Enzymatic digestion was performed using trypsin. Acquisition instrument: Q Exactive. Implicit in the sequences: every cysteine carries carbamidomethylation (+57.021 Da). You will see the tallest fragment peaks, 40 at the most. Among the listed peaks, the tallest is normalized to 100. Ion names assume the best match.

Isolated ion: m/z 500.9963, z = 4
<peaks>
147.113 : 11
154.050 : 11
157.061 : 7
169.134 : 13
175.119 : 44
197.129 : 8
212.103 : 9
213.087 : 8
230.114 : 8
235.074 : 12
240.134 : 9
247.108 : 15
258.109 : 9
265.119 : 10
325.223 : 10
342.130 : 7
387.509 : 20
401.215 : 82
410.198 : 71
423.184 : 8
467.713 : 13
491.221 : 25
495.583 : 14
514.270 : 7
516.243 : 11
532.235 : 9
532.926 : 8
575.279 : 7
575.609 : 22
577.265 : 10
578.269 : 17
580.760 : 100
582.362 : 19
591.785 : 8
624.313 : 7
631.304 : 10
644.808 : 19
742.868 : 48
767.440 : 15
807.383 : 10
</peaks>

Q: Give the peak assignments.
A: 580.760 is y10++; 410.198 is y7++; 742.868 is y13++; 175.119 is y1; 387.509 is y10+++; 644.808 is y11++; 495.583 is y13+++; 169.134 is internal-PV-CO; 467.713 is y8++; 325.223 is internal-PVK; 807.383 is y14++; 532.235 is y9++; 258.109 is internal-QE; 230.114 is internal-QE-CO; 197.129 is internal-PV; 342.130 is internal-PED

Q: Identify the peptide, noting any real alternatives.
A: {"MKQEPVKPEDGRDMANR": "99%"}

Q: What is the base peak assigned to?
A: The ion y10++ accounts for m/z 580.760: the last 10 residues (PEDGRDMANR), charge 2+.

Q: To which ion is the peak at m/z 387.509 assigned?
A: m/z 387.509 is due to y10+++, that is, the last 10 residues (PEDGRDMANR), charge 3+.